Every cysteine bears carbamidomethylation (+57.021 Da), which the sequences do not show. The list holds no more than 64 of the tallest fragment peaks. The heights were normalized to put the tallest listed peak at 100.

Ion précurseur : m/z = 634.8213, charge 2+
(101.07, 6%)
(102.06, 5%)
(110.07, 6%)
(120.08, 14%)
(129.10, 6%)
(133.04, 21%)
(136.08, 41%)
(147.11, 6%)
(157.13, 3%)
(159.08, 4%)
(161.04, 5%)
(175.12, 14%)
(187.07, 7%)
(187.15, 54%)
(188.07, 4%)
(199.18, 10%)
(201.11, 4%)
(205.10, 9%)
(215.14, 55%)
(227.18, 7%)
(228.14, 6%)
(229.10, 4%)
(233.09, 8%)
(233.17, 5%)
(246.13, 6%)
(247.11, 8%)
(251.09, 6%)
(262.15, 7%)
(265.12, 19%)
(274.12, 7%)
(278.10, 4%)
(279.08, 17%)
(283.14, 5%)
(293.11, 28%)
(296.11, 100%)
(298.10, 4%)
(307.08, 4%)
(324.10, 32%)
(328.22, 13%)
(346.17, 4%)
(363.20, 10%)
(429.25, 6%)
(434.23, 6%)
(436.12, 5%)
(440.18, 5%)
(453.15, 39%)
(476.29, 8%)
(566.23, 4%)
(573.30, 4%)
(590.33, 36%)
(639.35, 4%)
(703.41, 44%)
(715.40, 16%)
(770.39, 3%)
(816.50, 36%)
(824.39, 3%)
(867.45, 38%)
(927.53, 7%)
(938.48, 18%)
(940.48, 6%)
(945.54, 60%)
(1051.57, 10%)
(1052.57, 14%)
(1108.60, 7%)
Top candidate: CYELLNLTSR - 0.99
Modified residues: only the fixed ones
Elemental formula: C54H89N15O18S
Explained intensity: 57%
Bonds covered: 9 of 9
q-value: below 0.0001
Protein: Squalene synthase ERG9 (ERG9, A0A1D8PI71)
Protein positions: 42-51
Precursor neutral mass: 1267.628 Da
Residues whose order the peaks leave open: none
Peak annotations: 102.06 (imm(E)); 133.04 (a1); 136.08 (imm(Y)); 175.12 (y1); 199.18 (LL-CO internal); 227.18 (LL internal); 228.14 (LN internal); 262.15 (y2); 265.12 (YE-CO internal); 293.11 (YE internal); 296.11 (a2); 324.10 (b2); 346.17 (y3-NH3); 363.20 (y3); 453.15 (b3); 476.29 (y4); 566.23 (b4); 573.30 (y5-NH3); 590.33 (y5); 703.41 (y6); 816.50 (y7); 927.53 (y8-H2O); 945.54 (y8); 1108.60 (y9)
Probably mixed in: TLIAPMTSIYR [z=2] - 215.14 (b2); 328.22 (b3); 639.35 (y5); 867.45 (y7); 938.48 (y8); 1051.57 (y9)

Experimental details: Sample organism: Candida albicans. Experimental condition: material: isolated mitochondria; extract: FASP trypsin digest. The protease used was trypsin. Fragmentation was carried out by HCD, with LTQ Orbitrap Elite as the instrument.